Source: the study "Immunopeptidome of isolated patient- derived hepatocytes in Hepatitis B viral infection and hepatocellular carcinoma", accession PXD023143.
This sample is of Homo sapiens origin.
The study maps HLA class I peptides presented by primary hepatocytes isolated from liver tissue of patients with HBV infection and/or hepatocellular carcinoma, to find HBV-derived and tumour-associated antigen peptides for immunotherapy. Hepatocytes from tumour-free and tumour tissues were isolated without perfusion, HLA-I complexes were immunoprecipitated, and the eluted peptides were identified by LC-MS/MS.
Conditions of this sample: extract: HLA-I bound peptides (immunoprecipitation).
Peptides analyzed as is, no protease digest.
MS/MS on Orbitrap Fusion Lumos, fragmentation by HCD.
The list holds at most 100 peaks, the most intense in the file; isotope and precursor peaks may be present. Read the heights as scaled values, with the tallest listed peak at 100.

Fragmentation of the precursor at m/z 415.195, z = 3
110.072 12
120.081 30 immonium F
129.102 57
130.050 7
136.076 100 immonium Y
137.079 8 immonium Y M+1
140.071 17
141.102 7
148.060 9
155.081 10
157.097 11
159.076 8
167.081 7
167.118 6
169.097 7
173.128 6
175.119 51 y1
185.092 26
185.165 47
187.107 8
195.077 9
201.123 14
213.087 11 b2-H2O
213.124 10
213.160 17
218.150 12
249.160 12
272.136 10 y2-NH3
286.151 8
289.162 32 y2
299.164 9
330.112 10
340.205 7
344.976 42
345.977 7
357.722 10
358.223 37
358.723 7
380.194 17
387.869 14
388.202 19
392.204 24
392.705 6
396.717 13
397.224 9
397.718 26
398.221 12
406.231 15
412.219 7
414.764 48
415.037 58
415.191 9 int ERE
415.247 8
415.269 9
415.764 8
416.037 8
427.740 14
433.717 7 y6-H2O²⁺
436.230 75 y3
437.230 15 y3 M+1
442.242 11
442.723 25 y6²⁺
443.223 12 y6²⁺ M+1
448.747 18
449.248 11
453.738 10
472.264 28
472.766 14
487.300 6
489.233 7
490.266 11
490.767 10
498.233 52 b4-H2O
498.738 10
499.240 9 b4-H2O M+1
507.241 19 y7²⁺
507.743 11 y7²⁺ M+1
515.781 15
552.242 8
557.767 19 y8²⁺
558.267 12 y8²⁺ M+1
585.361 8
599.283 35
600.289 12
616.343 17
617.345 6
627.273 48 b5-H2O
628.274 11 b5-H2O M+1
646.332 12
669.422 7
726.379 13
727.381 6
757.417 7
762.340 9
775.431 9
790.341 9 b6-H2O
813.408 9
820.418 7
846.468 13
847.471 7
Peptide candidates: {"ETEREYFNR": "very strong, 99%"}
Calculated monoisotopic mass: 1242.5629 Da
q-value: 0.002
Observed mass: 1242.563 Da
Stretches of unproven order: R4-Y6